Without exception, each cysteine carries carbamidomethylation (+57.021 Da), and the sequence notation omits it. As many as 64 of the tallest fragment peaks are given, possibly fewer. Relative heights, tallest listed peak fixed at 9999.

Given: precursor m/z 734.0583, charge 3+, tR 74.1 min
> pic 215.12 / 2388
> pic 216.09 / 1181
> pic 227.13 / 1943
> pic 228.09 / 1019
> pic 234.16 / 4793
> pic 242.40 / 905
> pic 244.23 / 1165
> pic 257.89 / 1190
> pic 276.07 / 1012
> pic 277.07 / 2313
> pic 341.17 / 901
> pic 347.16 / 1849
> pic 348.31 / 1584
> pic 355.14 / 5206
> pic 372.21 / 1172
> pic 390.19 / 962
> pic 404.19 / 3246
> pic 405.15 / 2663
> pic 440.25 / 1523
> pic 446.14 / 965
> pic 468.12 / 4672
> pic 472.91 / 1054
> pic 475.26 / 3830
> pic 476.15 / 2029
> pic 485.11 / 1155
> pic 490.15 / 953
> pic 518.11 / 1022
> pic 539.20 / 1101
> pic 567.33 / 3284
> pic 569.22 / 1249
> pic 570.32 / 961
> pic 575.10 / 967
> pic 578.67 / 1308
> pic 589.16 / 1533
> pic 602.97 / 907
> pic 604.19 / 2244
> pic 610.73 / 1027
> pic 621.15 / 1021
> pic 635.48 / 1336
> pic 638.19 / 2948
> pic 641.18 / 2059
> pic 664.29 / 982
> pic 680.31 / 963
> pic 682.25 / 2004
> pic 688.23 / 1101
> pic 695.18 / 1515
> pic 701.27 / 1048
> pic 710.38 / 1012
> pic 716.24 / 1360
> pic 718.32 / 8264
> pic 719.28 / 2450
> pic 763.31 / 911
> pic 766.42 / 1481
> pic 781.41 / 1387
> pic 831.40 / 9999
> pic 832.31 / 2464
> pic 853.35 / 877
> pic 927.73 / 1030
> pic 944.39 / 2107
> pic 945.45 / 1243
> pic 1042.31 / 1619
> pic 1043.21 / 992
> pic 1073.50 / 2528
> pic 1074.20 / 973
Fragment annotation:
831.40,y8
718.32,y7
234.16,y2
475.26,y5
404.19,y4
1073.50,y10
832.31,y8 isotope
719.28,y7 isotope
215.12,b2
604.19,y6
944.39,y9
682.25,b6
347.16,y3
781.41,b7
569.22,b5
945.45,y9 isotope
472.91,y9^2
701.27,y7-NH3 or y14-H2O^2
610.73,y11^2
710.38,y14^2
664.29,b6-H2O
Best match: LTPEQIVAGAM[Oxidation]ELLNEAGISK (confidence 99%)
Theoretical neutral mass: 2199.1457 Da; Precursor mass error: +3.4 ppm; Cleavages seen: 14 of 20; From protein: Iron uptake system component EfeM (efeM, P39596); Residues: 267-287; Protein's organism: Bacillus subtilis; Neutral mass: 2199.153 Da; Stretches of unproven order: L1-T2, P3-Q5, A8-A10, S20-K21

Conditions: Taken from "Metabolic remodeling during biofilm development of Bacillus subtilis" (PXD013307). Organism(s): Bacillus subtilis subsp. subtilis NCIB 3610 = ATCC 6051 = DSM 10. Conditions of this sample: strain: NCIB 3610; material: pellicle biofilm cells; time: 28 h. Proteins were cut into peptides with trypsin. The fragmentation method was HCD. Fragment tolerance: 0.5 m/z.